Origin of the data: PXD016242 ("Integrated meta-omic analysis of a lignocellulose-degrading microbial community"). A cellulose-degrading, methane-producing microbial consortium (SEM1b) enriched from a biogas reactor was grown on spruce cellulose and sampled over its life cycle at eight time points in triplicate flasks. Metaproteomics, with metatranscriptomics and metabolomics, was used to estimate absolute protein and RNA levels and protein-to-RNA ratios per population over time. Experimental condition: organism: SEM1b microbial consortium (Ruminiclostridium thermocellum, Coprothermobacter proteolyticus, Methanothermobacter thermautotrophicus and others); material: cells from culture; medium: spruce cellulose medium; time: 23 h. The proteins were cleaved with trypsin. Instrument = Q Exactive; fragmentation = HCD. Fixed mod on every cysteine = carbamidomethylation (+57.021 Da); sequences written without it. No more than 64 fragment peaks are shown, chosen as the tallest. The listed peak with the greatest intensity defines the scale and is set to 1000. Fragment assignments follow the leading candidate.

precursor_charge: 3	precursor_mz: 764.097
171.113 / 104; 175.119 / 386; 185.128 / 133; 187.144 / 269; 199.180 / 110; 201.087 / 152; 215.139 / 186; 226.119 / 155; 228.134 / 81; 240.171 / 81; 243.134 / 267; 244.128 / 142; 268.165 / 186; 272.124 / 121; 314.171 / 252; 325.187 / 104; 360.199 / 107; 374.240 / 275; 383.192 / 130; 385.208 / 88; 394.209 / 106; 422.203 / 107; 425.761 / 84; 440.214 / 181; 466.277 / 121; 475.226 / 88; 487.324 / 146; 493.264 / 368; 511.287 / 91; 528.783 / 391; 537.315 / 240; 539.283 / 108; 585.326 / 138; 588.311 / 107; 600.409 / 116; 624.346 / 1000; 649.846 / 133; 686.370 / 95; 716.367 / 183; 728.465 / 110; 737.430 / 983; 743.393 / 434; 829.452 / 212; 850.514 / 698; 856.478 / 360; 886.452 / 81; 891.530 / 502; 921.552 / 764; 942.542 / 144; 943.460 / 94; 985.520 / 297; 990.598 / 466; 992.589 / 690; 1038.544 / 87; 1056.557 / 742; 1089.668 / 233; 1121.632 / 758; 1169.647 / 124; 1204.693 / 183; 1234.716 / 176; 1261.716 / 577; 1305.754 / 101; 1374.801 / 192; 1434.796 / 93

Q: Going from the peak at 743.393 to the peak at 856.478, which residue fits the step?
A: The distance between the peaks is 113.085, which fits the residue mass of leucine or isoleucine (L/I), 113.084.

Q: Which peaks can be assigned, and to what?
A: 175.119: y1+ +R; 466.277: y3+ +YK; 537.315: y4+ +A; 624.346: y5+ +S; 737.430: y6+ +I; 850.514: y7+ +L; 425.761: y7++; 921.552: y8+ +A; 992.589: y9+ +A; 1121.632: y10+ +E; 1234.716: y11+ +I; 1305.754: y12+ +A; 1434.796: y13+ +E; 171.113: b2+ +GI; 743.393: b7+; 856.478: b8+ +I; 985.520: b9+ +E; 493.264: b9++; 1056.557: b10+ +A; 528.783: b10++; 1169.647: b11+ +I; 585.326: b11++; 649.846: b12++ +E; 1038.544: b10-H2O+; 185.128: internal AI; 187.144: internal TL-CO; 201.087: internal EA; 215.139: internal TL; 243.134: internal IE; 244.128: internal DK; 272.124: internal EAA; 314.171: internal IEA; 385.208: internal AIEA

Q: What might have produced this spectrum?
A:
- GIDKDTLIEAIEAALISAYKR, 99%